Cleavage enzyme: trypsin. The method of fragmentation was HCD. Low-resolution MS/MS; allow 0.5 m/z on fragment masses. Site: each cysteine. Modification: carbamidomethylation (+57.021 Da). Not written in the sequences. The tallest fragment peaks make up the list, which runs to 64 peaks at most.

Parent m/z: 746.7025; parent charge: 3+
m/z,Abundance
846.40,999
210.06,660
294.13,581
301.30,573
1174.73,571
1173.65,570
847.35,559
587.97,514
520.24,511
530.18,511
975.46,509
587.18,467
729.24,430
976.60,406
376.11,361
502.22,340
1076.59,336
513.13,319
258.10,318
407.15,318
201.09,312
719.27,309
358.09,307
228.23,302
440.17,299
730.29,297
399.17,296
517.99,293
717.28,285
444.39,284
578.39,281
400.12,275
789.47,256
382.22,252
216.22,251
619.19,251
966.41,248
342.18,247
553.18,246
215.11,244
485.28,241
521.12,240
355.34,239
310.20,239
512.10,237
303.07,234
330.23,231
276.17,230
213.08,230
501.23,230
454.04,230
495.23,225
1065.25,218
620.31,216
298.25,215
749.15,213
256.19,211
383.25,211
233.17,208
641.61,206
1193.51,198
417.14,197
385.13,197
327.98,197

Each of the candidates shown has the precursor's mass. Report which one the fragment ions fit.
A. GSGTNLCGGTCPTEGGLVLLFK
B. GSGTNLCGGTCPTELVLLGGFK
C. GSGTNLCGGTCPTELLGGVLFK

Chosen: A (GSGTNLCGGTCPTEGGLVLLFK). Ion types: b and y; matched: 15 for A, 11 for B and 13 for C.

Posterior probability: 99%
Annotation: y8 846.40; y2 294.13; y11 1173.65; y8 M+1 847.35; y4 520.24; b6 530.18; y9 975.46; y11²⁺ 587.18; b8-H2O 729.24; y9 M+1 976.60; y4-H2O 502.22; y10 1076.59; b6-NH3 513.13; y3 407.15; b5-H2O 399.17; y11-H2O²⁺ 578.39; y7 789.47; y5 619.19; y4 M+1 521.12; y5²⁺ 310.20; b6-H2O 512.10; b4 303.07; y2-H2O 276.17; b11 1065.25; b5 417.14